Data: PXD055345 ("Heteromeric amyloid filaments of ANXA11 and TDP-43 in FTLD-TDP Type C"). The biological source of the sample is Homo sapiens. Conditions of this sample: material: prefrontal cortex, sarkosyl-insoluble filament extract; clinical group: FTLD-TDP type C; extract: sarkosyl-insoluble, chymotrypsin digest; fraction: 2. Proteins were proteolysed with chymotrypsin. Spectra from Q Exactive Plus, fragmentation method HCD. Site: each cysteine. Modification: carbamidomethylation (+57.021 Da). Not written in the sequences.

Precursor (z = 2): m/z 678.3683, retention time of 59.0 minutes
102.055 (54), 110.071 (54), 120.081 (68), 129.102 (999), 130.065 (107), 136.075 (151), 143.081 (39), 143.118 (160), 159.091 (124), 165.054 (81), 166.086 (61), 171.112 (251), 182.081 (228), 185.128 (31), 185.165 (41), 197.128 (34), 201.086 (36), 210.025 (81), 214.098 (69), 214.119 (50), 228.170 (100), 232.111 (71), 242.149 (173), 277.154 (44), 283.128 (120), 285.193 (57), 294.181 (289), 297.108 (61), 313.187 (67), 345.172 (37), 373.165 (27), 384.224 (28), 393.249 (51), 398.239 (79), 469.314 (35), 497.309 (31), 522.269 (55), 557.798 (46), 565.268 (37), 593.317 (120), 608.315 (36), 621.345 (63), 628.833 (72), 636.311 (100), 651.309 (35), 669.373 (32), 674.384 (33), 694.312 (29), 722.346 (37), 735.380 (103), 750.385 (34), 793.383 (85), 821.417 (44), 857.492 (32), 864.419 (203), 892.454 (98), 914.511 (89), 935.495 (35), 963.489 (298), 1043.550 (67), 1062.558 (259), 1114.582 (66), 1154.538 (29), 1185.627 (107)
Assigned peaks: 166.086 y1, 294.181 y2, 393.249 y3, 857.492 y7, 914.511 y8, 1043.550 y9, 1114.582 y10, 557.798 y10(2+), 1185.627 y11, 593.317 y11(2+), 628.833 y12(2+), 171.112 b2, 242.149 b3, 313.187 b4, 636.311 b7, 735.380 b8, 864.419 b9, 963.489 b10, 1062.558 b11, 277.154 y2-NH3, 143.118 a2, 285.193 a4, 608.315 a7, 935.495 a10, 143.081 int(AA), 201.086 int(AE), 214.119 int(AAA), 228.170 int(VK), 102.055 immonium E, 110.071 immonium H, 120.081 immonium F
Putative peptide: VAAAEGHVEVVKF, probability 99%
Modifications: none
Calculated monoisotopic mass: 1354.7245 Da
Precursor mass error: -1.8 ppm
Bond coverage: 12 of 12
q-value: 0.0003
Protein: Glutaminase kidney isoform, mitochondrial (GLS, O94925)
Species: Homo sapiens
Order not fixed by the main ion series: none